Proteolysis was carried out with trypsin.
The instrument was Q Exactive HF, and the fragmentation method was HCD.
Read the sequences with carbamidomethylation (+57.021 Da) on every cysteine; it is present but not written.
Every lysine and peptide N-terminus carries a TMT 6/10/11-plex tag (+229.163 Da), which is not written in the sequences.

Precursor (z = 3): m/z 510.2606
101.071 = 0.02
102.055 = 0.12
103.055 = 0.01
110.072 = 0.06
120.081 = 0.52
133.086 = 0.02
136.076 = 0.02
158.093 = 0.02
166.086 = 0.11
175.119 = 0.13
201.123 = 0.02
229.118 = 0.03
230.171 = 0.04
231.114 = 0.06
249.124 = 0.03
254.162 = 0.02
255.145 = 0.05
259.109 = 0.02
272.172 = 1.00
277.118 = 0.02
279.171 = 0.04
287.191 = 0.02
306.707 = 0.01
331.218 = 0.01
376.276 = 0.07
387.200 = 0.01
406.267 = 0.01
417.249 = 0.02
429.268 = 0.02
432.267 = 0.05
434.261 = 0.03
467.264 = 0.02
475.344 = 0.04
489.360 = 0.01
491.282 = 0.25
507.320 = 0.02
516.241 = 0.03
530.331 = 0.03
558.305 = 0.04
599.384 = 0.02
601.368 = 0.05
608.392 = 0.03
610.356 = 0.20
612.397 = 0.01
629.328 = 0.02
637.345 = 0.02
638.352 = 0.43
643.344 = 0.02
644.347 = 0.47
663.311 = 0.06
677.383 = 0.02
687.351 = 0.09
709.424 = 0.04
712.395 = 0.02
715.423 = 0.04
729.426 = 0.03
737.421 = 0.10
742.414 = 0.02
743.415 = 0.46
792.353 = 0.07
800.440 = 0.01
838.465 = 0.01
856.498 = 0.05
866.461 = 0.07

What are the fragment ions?
102.055 [imm. E]; 120.081 [imm. F]; 158.093 [y1-NH3]; 175.119 [y1]; 201.123 [int(VE-CO)]; 229.118 [int(VE)]; 230.171 [tag ion]; 249.124 [int(EF-CO)]; 254.162 [y2-H2O]; 255.145 [y2-NH3]; 259.109 [int(EF-H2O)]; 272.172 [y2]; 277.118 [int(EF)]; 287.191 [b1]; 387.200 [y3]; 406.267 [a2]; 434.261 [b2]; 491.282 [b3]; 516.241 [y4]; 610.356 [a4]; 638.352 [b4]; 663.311 [y5]; 709.424 [a5]; 737.421 [b5]; 792.353 [y6]; 838.465 [a6]; 866.461 [b6]

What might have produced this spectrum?
1) GFGFVEFEDPR | 99%